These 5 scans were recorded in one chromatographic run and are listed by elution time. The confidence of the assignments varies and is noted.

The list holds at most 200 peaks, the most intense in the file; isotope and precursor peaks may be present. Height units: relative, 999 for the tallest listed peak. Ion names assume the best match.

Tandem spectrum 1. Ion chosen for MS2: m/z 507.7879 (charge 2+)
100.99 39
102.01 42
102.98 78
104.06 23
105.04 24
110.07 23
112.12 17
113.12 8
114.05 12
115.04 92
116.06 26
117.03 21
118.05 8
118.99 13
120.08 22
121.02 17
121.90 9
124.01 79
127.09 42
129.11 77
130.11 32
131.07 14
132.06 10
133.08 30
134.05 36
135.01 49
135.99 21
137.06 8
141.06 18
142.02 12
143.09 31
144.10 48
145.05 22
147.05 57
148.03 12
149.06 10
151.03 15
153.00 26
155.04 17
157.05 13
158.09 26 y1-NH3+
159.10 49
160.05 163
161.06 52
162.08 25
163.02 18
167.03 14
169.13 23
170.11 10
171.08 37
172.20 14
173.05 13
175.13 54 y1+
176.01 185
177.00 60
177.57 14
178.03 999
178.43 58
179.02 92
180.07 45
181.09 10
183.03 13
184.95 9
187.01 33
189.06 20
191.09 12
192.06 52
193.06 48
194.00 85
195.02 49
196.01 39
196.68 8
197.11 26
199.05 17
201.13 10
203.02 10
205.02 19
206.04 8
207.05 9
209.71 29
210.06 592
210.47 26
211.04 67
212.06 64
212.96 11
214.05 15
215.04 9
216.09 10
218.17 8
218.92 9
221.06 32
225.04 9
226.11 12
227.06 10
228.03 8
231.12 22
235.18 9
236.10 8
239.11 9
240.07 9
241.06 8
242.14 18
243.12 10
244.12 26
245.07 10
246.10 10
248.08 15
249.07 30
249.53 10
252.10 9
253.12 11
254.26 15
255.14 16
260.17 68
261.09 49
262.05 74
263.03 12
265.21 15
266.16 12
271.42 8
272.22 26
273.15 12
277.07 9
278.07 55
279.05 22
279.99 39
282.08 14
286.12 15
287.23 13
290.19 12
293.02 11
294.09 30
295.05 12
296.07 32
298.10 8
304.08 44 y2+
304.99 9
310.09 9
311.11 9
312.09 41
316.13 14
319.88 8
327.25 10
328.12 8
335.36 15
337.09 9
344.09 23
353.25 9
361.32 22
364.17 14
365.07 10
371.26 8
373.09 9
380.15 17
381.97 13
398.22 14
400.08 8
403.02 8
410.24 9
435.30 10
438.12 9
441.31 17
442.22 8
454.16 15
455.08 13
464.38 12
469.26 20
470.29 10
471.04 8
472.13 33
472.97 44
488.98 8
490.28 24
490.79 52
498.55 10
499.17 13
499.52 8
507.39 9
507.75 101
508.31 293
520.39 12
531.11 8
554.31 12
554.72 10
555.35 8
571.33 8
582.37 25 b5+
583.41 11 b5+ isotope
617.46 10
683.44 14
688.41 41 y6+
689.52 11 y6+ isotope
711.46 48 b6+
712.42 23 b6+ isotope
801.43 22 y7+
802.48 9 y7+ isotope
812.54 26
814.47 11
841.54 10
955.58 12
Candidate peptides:
* (+57.02)-RLAALEER - doubtful, 35%

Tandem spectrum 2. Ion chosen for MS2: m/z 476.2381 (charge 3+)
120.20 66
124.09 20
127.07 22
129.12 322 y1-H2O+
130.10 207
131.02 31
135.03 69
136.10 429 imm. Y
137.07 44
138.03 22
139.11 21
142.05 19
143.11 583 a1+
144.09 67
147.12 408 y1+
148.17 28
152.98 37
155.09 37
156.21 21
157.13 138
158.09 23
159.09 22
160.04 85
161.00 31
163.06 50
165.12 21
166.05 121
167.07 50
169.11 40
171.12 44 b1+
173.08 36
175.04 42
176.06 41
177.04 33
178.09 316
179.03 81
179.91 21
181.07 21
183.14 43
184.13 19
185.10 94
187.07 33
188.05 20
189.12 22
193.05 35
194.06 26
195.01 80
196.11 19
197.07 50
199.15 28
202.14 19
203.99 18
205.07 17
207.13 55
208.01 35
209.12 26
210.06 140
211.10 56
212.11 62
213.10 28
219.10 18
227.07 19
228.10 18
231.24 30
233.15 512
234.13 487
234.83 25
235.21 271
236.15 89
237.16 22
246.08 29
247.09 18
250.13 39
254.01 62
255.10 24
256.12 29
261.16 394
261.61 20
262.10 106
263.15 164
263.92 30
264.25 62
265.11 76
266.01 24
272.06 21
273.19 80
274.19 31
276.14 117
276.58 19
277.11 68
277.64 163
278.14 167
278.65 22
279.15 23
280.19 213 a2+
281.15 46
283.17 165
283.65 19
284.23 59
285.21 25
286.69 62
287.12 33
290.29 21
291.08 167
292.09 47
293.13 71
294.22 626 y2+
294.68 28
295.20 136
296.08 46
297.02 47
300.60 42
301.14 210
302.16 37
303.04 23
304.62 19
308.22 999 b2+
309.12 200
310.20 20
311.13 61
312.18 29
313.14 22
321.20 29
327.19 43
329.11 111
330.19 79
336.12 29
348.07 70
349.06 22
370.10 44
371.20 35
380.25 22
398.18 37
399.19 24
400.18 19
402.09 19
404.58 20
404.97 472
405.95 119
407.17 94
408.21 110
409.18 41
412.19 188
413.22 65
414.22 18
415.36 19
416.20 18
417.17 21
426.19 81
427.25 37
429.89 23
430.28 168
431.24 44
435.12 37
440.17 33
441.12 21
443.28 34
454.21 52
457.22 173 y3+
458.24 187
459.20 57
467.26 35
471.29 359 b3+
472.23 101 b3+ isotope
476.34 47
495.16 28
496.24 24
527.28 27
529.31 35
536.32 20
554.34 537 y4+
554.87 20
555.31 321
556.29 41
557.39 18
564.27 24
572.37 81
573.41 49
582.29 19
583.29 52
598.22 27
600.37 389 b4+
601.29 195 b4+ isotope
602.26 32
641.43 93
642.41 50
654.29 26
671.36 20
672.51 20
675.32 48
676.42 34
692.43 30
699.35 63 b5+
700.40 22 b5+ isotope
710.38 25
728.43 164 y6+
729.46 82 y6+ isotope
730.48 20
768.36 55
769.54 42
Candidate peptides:
* (+57.02)-LHYEVSSPYFK - leaning, 70%
* LH(+57.02)YEVSSPYFK - doubtful, 15%

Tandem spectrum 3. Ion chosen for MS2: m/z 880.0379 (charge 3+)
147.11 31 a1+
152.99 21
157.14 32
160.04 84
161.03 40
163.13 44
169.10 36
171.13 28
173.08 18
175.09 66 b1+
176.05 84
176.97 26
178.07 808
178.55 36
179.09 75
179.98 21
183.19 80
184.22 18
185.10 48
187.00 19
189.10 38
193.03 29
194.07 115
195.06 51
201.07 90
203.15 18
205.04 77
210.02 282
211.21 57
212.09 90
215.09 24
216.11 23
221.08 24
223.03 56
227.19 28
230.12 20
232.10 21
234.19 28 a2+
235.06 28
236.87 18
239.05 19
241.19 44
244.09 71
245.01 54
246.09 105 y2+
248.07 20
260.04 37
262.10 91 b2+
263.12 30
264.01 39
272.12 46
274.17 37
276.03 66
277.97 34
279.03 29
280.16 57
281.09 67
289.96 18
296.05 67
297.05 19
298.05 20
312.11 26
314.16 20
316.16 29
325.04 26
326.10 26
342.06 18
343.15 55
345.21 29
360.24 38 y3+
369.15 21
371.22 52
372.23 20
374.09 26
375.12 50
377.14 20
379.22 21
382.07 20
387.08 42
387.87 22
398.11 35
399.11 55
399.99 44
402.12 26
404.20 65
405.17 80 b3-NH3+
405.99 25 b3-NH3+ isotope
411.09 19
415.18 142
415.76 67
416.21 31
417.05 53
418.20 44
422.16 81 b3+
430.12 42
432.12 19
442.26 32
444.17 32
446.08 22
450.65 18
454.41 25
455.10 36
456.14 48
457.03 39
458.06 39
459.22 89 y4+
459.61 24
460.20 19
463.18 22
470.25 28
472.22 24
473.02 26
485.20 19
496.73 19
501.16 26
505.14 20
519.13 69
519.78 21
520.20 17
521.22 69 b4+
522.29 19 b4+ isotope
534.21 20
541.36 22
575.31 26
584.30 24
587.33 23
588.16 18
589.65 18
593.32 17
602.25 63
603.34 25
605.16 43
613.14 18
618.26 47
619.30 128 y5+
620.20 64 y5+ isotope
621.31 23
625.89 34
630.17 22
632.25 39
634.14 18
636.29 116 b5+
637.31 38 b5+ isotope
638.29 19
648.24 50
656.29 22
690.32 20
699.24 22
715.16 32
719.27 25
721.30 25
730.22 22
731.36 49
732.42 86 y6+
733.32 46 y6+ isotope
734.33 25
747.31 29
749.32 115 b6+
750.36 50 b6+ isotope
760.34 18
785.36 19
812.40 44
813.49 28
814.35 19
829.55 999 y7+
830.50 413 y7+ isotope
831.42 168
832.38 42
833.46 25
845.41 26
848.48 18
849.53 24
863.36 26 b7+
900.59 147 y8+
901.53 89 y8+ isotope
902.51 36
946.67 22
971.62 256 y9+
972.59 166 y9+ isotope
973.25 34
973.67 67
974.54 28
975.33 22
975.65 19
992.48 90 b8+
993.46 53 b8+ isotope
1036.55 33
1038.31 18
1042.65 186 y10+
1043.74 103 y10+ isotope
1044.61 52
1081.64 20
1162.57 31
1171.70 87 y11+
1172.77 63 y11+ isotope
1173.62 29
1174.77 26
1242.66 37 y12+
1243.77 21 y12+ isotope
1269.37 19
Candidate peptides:
* (+43.01)-MSC(+57.02)VDINEC(+57.02)DEAEAAAPLC(+57.02)VNAR - fairly confident, 90%
PTMs: carbamylation on the N-terminus, carbamidomethylation on C3, carbamidomethylation on C9 and carbamidomethylation on C19
Formula: C103H168N32O41S4
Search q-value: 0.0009

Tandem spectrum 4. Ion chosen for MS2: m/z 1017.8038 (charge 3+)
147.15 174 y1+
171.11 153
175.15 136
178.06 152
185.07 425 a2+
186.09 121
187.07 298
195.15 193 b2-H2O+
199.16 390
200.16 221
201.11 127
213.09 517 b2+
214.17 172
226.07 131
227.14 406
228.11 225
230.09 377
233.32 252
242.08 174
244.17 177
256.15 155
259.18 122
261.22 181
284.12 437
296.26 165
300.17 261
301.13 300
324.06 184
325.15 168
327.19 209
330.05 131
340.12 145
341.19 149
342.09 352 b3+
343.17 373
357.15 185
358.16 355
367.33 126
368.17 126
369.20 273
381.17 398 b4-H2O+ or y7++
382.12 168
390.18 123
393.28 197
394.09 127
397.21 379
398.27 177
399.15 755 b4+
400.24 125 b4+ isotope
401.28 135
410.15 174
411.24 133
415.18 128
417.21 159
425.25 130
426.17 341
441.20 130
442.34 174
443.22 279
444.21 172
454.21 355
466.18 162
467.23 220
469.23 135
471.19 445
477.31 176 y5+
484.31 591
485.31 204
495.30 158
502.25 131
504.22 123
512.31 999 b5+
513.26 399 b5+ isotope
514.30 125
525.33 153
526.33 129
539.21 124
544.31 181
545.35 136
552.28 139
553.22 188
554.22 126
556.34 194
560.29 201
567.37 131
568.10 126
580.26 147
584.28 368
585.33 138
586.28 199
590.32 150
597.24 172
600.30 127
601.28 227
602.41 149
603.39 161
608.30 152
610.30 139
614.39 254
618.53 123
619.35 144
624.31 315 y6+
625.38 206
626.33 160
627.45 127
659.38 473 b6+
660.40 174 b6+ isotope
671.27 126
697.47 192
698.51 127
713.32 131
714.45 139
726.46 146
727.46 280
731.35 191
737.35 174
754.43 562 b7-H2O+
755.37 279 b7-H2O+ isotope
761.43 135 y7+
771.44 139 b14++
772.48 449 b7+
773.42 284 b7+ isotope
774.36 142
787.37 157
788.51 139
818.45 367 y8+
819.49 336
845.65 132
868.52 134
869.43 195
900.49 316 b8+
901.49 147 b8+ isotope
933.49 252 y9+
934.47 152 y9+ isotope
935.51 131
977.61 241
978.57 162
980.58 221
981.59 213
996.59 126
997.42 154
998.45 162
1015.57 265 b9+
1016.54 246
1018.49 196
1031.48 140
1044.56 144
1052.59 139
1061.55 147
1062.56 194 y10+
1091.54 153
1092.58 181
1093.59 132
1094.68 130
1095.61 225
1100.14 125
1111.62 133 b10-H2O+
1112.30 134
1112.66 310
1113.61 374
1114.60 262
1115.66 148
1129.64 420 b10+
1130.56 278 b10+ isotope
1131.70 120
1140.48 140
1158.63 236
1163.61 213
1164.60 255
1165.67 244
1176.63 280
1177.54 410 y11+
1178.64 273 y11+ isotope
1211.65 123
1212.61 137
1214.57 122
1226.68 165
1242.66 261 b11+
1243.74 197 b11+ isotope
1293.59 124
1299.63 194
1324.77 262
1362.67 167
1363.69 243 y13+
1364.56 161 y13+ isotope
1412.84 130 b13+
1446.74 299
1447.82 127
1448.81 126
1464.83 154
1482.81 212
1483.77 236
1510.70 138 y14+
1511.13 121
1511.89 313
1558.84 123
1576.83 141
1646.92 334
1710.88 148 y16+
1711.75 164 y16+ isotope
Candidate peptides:
* DPEGLFLQDNIVAEFSVDEN(+0.98)GHM(+15.99)SATAK - fairly confident, 95%
PTMs: deamidation on N20 and oxidation on M23
Formula: C131H199N33O49S
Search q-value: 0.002

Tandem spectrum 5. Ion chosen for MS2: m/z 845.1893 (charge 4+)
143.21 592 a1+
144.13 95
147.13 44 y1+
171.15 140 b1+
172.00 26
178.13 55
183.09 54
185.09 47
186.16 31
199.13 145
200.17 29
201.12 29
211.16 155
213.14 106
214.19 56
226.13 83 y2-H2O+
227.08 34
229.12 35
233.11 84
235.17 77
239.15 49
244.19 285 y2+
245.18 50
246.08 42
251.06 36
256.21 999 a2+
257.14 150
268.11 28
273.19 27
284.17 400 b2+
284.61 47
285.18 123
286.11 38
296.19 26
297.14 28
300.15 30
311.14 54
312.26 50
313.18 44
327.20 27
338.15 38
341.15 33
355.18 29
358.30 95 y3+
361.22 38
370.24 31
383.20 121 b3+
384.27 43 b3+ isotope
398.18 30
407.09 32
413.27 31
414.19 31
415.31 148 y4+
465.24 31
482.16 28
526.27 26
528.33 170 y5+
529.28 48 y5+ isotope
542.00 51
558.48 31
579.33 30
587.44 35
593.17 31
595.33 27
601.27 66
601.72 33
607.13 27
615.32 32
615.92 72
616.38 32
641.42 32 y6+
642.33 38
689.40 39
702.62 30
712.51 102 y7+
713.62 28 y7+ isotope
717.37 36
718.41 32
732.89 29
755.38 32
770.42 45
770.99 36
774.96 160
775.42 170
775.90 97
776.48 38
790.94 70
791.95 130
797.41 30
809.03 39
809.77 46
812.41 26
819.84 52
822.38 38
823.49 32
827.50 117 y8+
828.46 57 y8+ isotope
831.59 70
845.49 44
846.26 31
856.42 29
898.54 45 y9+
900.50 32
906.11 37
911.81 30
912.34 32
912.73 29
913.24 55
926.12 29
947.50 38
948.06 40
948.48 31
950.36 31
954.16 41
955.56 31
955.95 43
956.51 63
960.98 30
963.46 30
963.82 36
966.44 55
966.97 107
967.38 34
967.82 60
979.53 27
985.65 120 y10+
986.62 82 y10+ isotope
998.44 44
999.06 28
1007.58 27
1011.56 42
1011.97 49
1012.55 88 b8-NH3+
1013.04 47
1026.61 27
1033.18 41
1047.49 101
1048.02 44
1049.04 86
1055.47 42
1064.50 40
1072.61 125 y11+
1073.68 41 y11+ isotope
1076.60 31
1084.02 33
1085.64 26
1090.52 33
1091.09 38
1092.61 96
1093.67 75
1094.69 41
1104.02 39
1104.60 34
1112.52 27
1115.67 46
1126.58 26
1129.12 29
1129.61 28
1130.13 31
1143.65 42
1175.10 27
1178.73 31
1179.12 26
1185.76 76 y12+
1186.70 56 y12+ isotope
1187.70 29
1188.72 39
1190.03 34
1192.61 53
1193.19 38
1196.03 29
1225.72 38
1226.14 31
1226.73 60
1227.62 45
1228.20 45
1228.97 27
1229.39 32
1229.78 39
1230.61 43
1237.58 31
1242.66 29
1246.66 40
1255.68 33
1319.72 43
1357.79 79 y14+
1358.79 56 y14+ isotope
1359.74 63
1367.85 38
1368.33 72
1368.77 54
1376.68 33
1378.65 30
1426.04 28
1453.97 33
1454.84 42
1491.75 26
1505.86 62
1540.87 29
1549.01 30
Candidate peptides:
* (+57.02)-LLVVYPWTQRFFEHFGDLSSADAILGNPK - leaning, 75%

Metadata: The digest was prepared with trypsin. Fragmented by HCD. Low-resolution MS/MS; allow 0.5 m/z on fragment masses.